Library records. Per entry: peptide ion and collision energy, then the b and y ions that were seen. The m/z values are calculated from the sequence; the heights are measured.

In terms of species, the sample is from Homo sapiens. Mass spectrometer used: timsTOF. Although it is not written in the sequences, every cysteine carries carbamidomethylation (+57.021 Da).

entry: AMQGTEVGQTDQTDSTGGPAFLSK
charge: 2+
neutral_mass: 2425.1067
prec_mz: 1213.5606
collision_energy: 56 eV
234.145; 99 <y2> | 347.229; 100 <y3> | 489.213; 56 <b5> | 494.297; 89 <y4> | 618.255; 66 <b6>
662.387; 39 <y6> | 717.324; 55 <b7> | 719.409; 74 <y7> | 774.345; 81 <b8> | 776.430; 86 <y8>
877.478; 72 <y9> | 902.404; 48 <b9> | 964.510; 29 <y10> | 1003.451; 96 <b10> | 1079.537; 13 <y11>
1347.584; 10 <b13>
END

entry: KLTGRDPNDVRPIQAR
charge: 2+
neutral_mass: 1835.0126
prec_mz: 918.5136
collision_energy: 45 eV
584.352; 88 <y5> | 671.383; 78 <b6> | 839.521; 66 <y7> | 997.506; 62 <b9> | 1165.644; 100 <y10>
END

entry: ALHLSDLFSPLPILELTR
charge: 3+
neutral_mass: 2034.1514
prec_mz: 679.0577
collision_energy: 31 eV
421.261; 100 <y7++> | 518.293; 42 <y4> | 522.303; 26 <b5> | 541.287; 38 <b10++> | 631.377; 29 <y5>
637.330; 29 <b6> | 744.461; 23 <y6> | 750.414; 33 <b7> | 841.514; 41 <y7> | 897.483; 15 <b8>
984.515; 26 <b9> | 1051.651; 35 <y9> | 1138.683; 22 <y10> | 1194.652; 4 <b11>
END

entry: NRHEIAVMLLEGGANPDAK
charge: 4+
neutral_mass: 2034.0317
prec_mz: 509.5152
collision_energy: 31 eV
325.672; 54 <b5++> | 333.177; 61 <y3> | 361.191; 72 <b6++> | 410.725; 55 <b7++> | 430.230; 93 <y4>
537.253; 33 <b4> | 544.273; 55 <y5> | 672.331; 46 <y7> | 693.358; 37 <y14++> | 721.374; 100 <b6>
729.353; 55 <y8> | 820.442; 57 <b7> | 858.395; 55 <y9> | 951.483; 65 <b8> | 1064.567; 34 <b9>
END

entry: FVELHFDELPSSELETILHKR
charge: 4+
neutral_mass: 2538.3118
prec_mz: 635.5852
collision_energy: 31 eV
303.214; 46 <y2> | 376.187; 57 <b3> | 440.273; 59 <y3> | 505.311; 37 <y8++> | 509.237; 51 <b8++>
553.357; 52 <y4> | 613.349; 67 <y10++> | 614.306; 41 <b10++> | 656.865; 61 <y11++> | 666.441; 25 <y5>
705.391; 63 <y12++> | 767.489; 25 <y6> | 773.398; 45 <b6> | 888.425; 21 <b7> | 896.531; 36 <y7>
957.502; 100 <y16++> | 1017.468; 31 <b8> | 1138.658; 26 <y9>
END

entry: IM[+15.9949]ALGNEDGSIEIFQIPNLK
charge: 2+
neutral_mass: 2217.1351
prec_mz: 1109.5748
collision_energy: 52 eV
332.164; 26 <b3> | 445.248; 28 <b4> | 471.293; 100 <y4> | 584.377; 8 <y5> | 712.435; 31 <y6>
745.355; 47 <b7> | 859.504; 36 <y7> | 860.382; 38 <b8> | 1101.630; 37 <y9> | 1117.519; 38 <b11>
1359.646; 35 <b13> | 1473.795; 24 <y13>
END